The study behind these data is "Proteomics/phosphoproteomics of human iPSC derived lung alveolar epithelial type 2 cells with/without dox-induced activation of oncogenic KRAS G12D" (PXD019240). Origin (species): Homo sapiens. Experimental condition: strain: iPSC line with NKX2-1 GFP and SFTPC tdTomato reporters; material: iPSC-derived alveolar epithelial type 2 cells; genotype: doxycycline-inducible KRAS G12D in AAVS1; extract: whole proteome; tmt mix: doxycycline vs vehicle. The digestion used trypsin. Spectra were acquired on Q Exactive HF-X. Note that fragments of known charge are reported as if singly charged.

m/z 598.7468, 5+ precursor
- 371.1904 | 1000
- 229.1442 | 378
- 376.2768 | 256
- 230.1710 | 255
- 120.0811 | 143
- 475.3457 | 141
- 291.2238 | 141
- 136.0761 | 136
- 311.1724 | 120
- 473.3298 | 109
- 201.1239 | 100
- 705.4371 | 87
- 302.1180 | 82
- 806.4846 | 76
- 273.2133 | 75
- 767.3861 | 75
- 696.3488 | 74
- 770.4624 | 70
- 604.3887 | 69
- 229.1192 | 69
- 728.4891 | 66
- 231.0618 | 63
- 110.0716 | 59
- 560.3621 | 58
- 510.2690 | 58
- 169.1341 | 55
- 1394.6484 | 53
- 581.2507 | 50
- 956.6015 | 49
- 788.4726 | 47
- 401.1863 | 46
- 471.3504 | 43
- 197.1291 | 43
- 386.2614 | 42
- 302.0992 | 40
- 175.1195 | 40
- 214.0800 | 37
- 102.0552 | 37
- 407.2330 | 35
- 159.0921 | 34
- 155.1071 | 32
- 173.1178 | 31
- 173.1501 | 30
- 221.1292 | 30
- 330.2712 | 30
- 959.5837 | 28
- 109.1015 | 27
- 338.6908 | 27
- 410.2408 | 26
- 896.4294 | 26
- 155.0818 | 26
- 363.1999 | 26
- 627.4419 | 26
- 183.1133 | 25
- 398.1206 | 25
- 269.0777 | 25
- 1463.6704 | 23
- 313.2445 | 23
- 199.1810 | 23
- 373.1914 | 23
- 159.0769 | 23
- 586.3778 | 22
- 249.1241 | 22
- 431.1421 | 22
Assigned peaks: 102.0552 imm E, 120.0811 imm F, 201.1239 a2+, 229.1192 b2+, 230.1710 tag ion, 302.1180 int. P(+15.99)GM, 311.1724 int. PVN, 376.2768 y1+, 401.1863 int. P(+15.99)GMV, 410.2408 int. PVNV, 475.3457 y2+, 586.3778 y3-H2O+, 604.3887 y3+, 627.4419 int. GVLK(+229.16), 705.4371 y4+, 788.4726 y5-H2O+, 806.4846 y5+, 956.6015 b7+
Best hit: VETGVLK(+229.16)P(+15.99)GMVVTFAPVNVTTEVK(+229.16) 0.45; or VETGVLK(+229.16)PGM(+15.99)VVTFAPVNVTTEVK(+229.16) 0.40
Same sequence; the site is what is uncertain.
Neutral mass: 2988.698 Da